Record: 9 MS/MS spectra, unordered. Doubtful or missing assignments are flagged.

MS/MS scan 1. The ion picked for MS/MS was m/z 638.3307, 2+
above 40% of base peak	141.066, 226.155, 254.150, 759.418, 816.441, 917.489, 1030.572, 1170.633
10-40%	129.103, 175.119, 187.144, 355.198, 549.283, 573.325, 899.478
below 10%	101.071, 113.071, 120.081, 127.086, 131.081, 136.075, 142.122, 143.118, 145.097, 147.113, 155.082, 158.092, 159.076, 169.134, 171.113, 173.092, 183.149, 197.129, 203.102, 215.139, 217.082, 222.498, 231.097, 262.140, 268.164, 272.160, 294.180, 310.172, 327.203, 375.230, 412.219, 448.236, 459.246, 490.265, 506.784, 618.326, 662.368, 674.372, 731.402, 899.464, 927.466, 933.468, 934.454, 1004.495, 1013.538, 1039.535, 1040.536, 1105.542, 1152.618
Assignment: VATADSIQDVTR, 90%
Mods: none; Specificity: one end was not made by the enzyme; Order taken from the database: V1-A2, D5-S6, V10-T11
Ion assignments: {"Imm-Q": 101.071, "a2": 143.118, "y1-NH3": 158.092, "b2": 171.113, "y1": 175.119, "b3-H2O": 254.150, "b3": 272.160, "y3": 375.230, "y4": 490.265, "y5": 618.326, "y6": 731.402, "y8": 933.468, "y9": 1004.495, "y10": 1105.542}

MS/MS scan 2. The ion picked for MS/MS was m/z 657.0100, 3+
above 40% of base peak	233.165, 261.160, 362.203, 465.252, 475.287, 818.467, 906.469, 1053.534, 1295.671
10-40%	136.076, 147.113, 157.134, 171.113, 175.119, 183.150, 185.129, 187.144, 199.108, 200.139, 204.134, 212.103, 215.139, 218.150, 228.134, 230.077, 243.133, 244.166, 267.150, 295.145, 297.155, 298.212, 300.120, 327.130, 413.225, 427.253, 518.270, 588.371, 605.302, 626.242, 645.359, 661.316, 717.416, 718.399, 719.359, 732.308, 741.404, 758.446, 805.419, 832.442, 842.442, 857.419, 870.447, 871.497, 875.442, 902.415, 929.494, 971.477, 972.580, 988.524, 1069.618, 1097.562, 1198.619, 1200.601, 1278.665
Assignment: ALLEPNDPSDVTEIIGTGK, 99%
Mods: none; Specificity: one end was not made by the enzyme; Order taken from the database: A1-L2, P5-V11, G16-T17
Ion assignments: {"y1": 147.113, "a2": 157.134, "b2": 185.129, "y2": 204.134, "b3": 298.212, "y4": 362.203, "b4": 427.253, "y5": 475.287, "y6": 588.371, "y7": 717.416, "y8": 818.467}

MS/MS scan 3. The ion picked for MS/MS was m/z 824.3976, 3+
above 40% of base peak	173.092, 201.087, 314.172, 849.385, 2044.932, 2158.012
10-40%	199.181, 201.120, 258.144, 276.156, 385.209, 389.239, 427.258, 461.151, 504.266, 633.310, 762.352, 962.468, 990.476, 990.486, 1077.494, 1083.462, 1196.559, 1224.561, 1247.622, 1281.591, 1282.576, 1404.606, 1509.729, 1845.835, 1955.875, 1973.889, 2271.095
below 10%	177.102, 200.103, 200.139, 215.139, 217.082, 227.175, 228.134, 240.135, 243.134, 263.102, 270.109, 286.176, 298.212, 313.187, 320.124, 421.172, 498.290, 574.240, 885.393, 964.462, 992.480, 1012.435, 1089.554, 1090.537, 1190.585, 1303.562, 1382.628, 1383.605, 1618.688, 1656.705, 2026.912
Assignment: AEILAQNLDVTGFDISEEDIEK, carrying a sodium ion in place of a proton (+21.982 Da) at an undetermined site, 90%
Ion assignments: {"a2": 173.092, "int. IL-CO": 199.181, "int. AQ": 200.103, "int. NL-CO": 200.139, "b2": 201.087, "int. EI-CO": 215.139, "int. SE": 217.082, "int. IL": 227.175, "int. NL": 228.134, "int. EI": 243.134, "y2-H2O": 258.144, "int. FD": 263.102, "y2": 276.156, "a3": 286.176, "int. ILA": 298.212, "int. LAQ": 313.187, "b3": 314.172, "int. GFD": 320.124, "y3": 389.239, "int. TGFD": 421.172, "b4": 427.258, "int. SEED": 461.151, "b5": 498.290, "y4": 504.266, "y5": 633.310, "y6": 762.352, "y7": 849.385, "y8": 962.468, "b9": 990.486, "y9": 1077.494, "b10": 1089.554, "y10": 1224.561, "b12": 1247.622, "y11": 1281.591, "y12": 1382.628, "b14": 1509.729, "y16": 1845.835, "y17-H2O": 1955.875, "y17": 1973.889, "y18-H2O": 2026.912, "y18": 2044.932, "y19": 2158.012, "y20": 2271.095}

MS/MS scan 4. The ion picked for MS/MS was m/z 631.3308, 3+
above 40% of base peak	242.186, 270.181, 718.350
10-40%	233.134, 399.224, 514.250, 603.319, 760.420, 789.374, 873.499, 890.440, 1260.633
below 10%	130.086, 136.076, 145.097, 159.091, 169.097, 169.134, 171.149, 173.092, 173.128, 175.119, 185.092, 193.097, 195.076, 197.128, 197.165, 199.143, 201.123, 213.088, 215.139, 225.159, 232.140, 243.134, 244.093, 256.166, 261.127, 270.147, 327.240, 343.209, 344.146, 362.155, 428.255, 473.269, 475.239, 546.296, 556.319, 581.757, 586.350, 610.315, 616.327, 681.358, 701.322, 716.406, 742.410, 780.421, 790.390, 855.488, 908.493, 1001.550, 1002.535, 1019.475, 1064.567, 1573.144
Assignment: KGSSIISSIETAN[Deamidated]GNTVGR, 99%
Mods: deamidation on N13; Order taken from the database: K1-I5, N15-V17
Ion assignments: {"b2-NH3": 169.097, "y1": 175.119, "y2": 232.140, "int. AN[Deamidated]G": 244.093, "b9-H2O^2": 428.255, "b5": 473.269, "y5": 546.296, "b6": 586.350, "y6": 603.319, "y7-NH3": 701.322, "y7": 718.350, "b8-H2O": 742.410, "b8": 760.420, "y8": 789.374, "b9-H2O": 855.488, "b9": 873.499, "y9": 890.440, "b10": 1002.535, "y10": 1019.475}

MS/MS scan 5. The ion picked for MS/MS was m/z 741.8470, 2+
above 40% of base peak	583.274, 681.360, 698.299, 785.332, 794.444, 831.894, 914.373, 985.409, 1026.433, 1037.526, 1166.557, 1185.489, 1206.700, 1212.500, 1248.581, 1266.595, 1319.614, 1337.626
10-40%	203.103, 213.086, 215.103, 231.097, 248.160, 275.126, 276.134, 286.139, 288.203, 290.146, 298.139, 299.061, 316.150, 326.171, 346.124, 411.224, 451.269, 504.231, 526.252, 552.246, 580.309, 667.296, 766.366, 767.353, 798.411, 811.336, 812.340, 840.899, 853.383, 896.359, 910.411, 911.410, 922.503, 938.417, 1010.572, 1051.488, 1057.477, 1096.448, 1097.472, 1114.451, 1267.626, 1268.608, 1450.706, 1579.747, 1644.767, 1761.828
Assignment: VGLDADVC[Carbamidomethyl]VFDDR picked at isotope +2, 65% or anything else, 35%
Ion assignments: {"y2": 290.146, "y4": 552.246, "y6": 811.336, "y6 iso1": 812.340, "y7": 910.411, "y7 iso1": 911.410}

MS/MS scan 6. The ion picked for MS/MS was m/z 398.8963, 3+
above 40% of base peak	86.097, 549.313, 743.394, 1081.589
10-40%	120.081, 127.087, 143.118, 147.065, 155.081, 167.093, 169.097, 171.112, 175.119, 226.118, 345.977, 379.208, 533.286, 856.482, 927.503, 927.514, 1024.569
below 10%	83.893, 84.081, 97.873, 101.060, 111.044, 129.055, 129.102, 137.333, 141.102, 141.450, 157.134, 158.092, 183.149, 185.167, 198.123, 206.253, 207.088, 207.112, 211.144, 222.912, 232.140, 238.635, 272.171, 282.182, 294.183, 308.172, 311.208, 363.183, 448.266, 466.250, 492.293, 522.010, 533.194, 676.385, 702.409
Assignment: IGPALH[Carbamidomethyl]GLFGR, 90%
Mods: carbamidomethylation on H6; Order taken from the database: none
Ion assignments: {"Imm-L/I": 86.097, "Imm-F": 120.081, "int. GP-CO": 127.087, "int. PA-CO": 141.102, "a2": 143.118, "int. GP": 155.081, "y1-NH3": 158.092, "int. PA": 169.097, "b2": 171.112, "y1": 175.119, "int. GPA": 226.118, "y2": 232.140, "int. PAL": 282.182, "int. LH[Carbamidomethyl]": 308.172, "y3": 379.208, "y4": 492.293, "int. PALH[Carbamidomethyl]G": 533.286, "y5": 549.313, "y6": 743.394, "y7": 856.482, "y8": 927.514, "y9": 1024.569, "y10": 1081.589}

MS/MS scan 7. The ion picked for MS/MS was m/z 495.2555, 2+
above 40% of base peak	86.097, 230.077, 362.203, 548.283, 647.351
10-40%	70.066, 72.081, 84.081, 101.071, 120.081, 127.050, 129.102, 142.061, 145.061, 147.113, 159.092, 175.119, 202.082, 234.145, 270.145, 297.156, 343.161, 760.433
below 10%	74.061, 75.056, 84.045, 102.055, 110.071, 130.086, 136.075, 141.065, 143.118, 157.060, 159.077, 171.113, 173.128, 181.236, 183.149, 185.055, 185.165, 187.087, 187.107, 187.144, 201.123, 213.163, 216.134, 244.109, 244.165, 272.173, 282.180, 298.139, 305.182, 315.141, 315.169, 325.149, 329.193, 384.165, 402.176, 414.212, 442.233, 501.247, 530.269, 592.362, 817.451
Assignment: [Carbamidomethyl]-DGLVWGASK, 75% or D[Carbamidomethyl]GLVWGASK, 10%
The fragments leave the site open.
Ion assignments (first sequence): {"Imm-V": 72.081, "Imm-K-NH3": 84.081, "Imm-L/I": 86.097, "y1-H2O": 129.102, "y1-NH3": 130.086, "int. AS-H2O": 141.065, "int. GL-CO": 143.118, "a1": 145.061, "y1": 147.113, "int. AS": 159.077, "Imm-W": 159.092, "int. GL": 171.113, "a2": 202.082, "y2-H2O": 216.134, "b2": 230.077, "y2": 234.145, "int. WG": 244.109, "y3": 305.182, "a3": 315.169, "b3-H2O": 325.149, "b3": 343.161, "y4": 362.203, "int. WGAS": 402.176, "int. VWGA": 414.212, "b4": 442.233, "y5-H2O": 530.269, "y5": 548.283, "y6": 647.351, "y7": 760.433, "y8": 817.451}

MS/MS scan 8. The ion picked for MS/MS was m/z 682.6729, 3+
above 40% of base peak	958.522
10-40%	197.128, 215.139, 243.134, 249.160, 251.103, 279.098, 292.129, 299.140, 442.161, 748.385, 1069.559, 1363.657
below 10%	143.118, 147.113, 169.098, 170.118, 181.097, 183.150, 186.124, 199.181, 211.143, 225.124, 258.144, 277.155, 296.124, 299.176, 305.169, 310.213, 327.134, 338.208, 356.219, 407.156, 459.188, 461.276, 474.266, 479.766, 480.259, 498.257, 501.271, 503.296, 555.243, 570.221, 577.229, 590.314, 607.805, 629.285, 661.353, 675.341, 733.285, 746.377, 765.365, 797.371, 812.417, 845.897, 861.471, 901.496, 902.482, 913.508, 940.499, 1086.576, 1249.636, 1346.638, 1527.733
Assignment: ELLYYDYQPLSAEK[Carbamidomethyl]EK, 70% or anything else, 30%
Ion assignments: {"y1": 147.113, "int. PL-CO": 183.150, "int. PL": 211.143, "a2": 215.139, "b2-H2O": 225.124, "b2": 243.134, "int. LY-CO": 249.160, "int. YD-CO": 251.103, "y2-H2O": 258.144, "int. LY": 277.155, "int. YD": 279.098, "int. YQ": 292.129, "int. YY-CO": 299.140, "int. YY": 327.134, "b3-H2O": 338.208, "b3": 356.219, "int. DYQ": 407.156, "int. YYD": 442.161, "y3": 461.276, "y8^2": 479.766, "int. PLSAE": 498.257, "b4-H2O": 501.271, "int. LYYD": 555.243, "int. YDYQ": 570.221, "y4": 590.314, "y5": 661.353, "y6": 748.385, "b6": 797.371, "y13^2": 845.897, "y7": 861.471, "y8": 958.522, "y9-NH3": 1069.559, "y9": 1086.576, "y10": 1249.636, "y12": 1527.733}

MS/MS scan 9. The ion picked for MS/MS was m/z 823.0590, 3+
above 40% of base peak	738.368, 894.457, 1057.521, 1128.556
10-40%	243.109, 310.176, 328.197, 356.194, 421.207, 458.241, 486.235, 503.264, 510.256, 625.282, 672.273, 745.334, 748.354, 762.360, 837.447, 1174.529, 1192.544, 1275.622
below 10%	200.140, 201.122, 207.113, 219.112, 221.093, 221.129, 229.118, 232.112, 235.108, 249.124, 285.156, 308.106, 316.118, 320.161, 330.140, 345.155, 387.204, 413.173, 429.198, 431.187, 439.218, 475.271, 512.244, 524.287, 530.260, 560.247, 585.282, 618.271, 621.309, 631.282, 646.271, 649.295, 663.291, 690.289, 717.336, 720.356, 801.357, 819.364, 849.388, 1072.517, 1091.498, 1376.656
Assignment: AGNLFC[Carbamidomethyl]VGSGQTFAYGVLDAEYK, 99%
Mods: carbamidomethylation on C6; Specificity: one end was not made by the enzyme; Order taken from the database: A1-N3, G8-Q11, Y22-K23
Ion assignments: {"int. LD-CO": 201.122, "int. AY-CO": 207.113, "int. FA": 219.112, "int. YG": 221.093, "int. TF-CO": 221.129, "int. LD": 229.118, "int. AY": 235.108, "b3": 243.109, "int. TF": 249.124, "int. GNL": 285.156, "int. FC[Carbamidomethyl]": 308.106, "y2": 310.176, "int. TFA": 320.161, "a4": 328.197, "int. GSGQ": 330.140, "b4": 356.194, "y3-H2O": 421.207, "int. LDAE": 429.198, "y3": 439.218, "b5-NH3": 486.235, "b5": 503.264, "y4": 510.256, "y5": 625.282, "b6-NH3": 646.271, "b6": 663.291, "y6-H2O": 720.356, "y6": 738.368, "b7-NH3": 745.334, "b7": 762.360, "y7": 837.447, "y8": 894.457, "y9": 1057.521, "b11": 1091.498, "y10": 1128.556, "b12-H2O": 1174.529, "b12": 1192.544, "y11": 1275.622, "y12": 1376.656}

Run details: The specimen is from Verticillium dahliae JR2. The digesting enzyme was trypsin. Run on Q Exactive HF. Processing: isotope clusters collapsed and converted to charge 1; other peaks left as measured.